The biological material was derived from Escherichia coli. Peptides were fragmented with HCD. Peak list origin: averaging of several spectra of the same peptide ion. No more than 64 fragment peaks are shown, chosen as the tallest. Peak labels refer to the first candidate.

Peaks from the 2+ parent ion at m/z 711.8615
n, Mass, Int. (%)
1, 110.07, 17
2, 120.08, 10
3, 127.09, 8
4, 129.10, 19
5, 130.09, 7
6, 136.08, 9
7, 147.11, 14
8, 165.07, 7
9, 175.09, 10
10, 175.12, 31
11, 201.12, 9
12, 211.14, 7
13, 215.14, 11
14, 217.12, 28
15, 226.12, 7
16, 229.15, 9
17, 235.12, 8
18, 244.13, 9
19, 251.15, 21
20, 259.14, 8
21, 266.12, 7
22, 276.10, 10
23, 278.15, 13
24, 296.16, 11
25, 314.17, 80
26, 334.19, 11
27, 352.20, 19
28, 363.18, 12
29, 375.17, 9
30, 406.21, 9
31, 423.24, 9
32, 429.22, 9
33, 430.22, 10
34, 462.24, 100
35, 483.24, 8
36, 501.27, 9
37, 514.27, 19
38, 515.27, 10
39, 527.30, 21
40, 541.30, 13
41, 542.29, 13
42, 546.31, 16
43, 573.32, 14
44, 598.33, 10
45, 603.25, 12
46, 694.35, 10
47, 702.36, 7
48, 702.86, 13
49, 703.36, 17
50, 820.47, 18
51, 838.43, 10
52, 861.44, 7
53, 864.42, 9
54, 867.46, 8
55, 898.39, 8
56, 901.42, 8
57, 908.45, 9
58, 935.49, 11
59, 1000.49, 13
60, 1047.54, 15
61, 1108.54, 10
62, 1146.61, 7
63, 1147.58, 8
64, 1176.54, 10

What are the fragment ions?
mz,ion
175.12,y1 +R
423.24,y3 +FT
820.47,y7
935.49,y8 +D
546.31,y9++ +R
603.25,b5
901.42,b8 +GQL
1000.49,b9 +V
259.14,y2-NH3
406.21,y3-NH3
175.09,a2
702.86,p-H2O++
703.36,p-NH3++
120.08,imm(F)

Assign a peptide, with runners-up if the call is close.
AMERDGQLVFTR
Conf.: 99%
Alternatives: none found

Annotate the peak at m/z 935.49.
At m/z 935.49 the ion is y8, which denotes the last 8 residues (DGQLVFTR), charge 1+.